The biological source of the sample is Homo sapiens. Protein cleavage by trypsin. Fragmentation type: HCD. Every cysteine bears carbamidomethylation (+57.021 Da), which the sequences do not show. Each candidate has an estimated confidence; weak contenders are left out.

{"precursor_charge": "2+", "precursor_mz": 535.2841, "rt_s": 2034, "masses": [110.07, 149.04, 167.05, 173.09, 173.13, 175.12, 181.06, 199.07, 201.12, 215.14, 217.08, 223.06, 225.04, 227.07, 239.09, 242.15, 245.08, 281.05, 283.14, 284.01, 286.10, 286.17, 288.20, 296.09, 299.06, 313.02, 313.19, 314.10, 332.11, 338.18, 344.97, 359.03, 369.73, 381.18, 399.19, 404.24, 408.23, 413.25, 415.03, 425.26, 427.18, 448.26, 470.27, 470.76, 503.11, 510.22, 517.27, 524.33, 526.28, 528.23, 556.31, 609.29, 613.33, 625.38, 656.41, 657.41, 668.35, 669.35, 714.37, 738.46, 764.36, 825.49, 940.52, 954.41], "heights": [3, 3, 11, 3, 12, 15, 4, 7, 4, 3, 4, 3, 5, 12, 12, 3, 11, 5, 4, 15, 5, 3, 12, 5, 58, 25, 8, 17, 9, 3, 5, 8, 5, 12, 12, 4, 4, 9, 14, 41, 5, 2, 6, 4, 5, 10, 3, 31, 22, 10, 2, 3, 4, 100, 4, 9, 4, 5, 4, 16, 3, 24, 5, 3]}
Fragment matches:
| m/z | ion |
|---|---|
| 625.38 | y5 |
| 425.26 | y3 |
| 524.33 | y4 |
| 825.49 | y7 |
| 526.28 | p-H2O^2+ |
| 314.10 | b3-H2O |
| 738.46 | y6 |
| 175.12 | y1 |
| 288.20 | y2 |
| 227.07 | b2-H2O |
| 173.13 | internal SI-CO |
| 245.08 | b2 |
| 528.23 | b5-H2O |
| 332.11 | b3 |
| 413.25 | y7^2+ |
| 313.19 | y5^2+ |
| 369.73 | y6^2+ |
| 940.52 | y8 |
| 427.18 | b4-H2O |
| 217.08 | a2 |
| 408.23 | y3-NH3 |
| 470.76 | y8^2+ |
| 404.24 | y7-H2O^2+ |
| 201.12 | internal SI |
| 215.14 | internal IT |
| 110.07 | immonium H |
| 338.18 | internal TVH |
| 764.36 | b7-H2O |
First choice: EDSITVHIR
Probability: 99%
Runners-up: n/a
Elemental formula: C45H76N14O16; Error: -2.5 ppm; Explained intensity: 58%; Protein match: Transcription factor E2F6 (E2F6, O75461); Order not shown by the fragments: none